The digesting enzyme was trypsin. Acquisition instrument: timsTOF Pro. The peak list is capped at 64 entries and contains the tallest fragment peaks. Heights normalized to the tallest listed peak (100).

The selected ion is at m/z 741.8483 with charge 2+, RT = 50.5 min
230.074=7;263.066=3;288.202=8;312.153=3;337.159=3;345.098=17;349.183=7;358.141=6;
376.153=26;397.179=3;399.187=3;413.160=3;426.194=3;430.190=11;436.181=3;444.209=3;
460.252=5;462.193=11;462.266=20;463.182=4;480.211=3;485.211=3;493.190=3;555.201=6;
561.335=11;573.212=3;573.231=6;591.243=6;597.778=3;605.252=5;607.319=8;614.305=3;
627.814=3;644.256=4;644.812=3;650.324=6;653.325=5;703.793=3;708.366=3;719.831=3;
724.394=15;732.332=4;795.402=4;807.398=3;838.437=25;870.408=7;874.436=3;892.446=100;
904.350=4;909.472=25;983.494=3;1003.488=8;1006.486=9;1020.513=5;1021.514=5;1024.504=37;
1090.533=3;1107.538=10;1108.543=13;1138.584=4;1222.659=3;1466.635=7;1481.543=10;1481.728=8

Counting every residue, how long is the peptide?
It has 13 residues.

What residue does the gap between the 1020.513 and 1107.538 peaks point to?
Delta = 87.025; match: serine (S) (residue mass 87.032).

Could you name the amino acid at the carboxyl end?
R, arginine.

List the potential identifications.
M[+15.9949]DLSQPSTFGDLR
Confidence in the match: 0.99

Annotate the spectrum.
288.20 is y2 +LR; 460.25 is y4 +GD; 607.32 is y5 +F; 708.37 is y6 +T; 795.40 is y7 +S; 892.45 is y8 +P; 1020.51 is y9 +Q; 1107.54 is y10 +S; 263.07 is b2 +M[+15.9949]D; 376.15 is b3 +L; 463.18 is b4 +S; 591.24 is b5 +Q; 874.44 is y8-H2O; 1003.49 is y9-NH3; 312.15 is b3-CH4SO; 358.14 is b3-H2O; 399.19 is b4-CH4SO; 573.23 is b5-H2O; 444.21 is internal DLSQ; 605.25 is internal PSTFGD; 1021.51 is y9 isotope; 1108.54 is y10 isotope
Likely interfering peptide: GGDDLDANYVLSSR [z=2] - 349.18 is y3; 462.27 is y4; 561.34 is y5; 573.21 is b6; 724.39 is y6; 838.44 is y7; 909.47 is y8; 1024.50 is y9